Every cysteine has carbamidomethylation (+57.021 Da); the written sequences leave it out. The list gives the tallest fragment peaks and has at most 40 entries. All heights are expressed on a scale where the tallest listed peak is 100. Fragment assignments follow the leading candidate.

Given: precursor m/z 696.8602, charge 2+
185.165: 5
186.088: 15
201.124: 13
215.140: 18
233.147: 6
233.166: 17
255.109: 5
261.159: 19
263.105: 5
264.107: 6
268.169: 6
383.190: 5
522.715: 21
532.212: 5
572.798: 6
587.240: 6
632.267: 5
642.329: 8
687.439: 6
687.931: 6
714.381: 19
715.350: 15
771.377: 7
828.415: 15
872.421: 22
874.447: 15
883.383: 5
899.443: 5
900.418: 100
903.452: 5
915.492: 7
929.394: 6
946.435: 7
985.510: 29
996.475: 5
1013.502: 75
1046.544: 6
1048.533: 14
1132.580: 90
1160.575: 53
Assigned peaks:
186.088: b2
215.140: y2-H2O
233.147: y2
233.166: internal-LF-CO
255.109: b3-H2O
261.159: internal-LF
642.329: b6
771.377: b7
872.421: a8
883.383: b8-NH3
900.418: b8
985.510: a9
996.475: b9-NH3
1013.502: b9
1132.580: a10
1160.575: b10
Top hit: NASVNREELFIT (secure, 99%)
Elemental formula: C60H97N17O21 | Explained intensity: 69% | Bond coverage: 6 of 11 | Termini: one end was not made by the enzyme | Residues whose order the peaks leave open: N1-A2, S3-R6, I11-T12

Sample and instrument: Urea denaturation, TCEP reduction, chloroacetamide alkylation, LysC and trypsin digestion, C18 stage-tip desalting; nanoLC (C18, 120 min gradient) on Q Exactive, DDA, HCD. The sample: organism: Escherichia coli prey with Bdellovibrio bacteriovorus predator; strain: B. bacteriovorus HD100 Δbd0875 on E. coli S17-1; material: empty bdelloplasts enriched by Percoll gradient; genotype: predator deletion of bd0875 (MIDAS adhesin). Enzyme used for proteolysis: trypsin. Mass spectrometer: Q Exactive. Fragmentation method: HCD.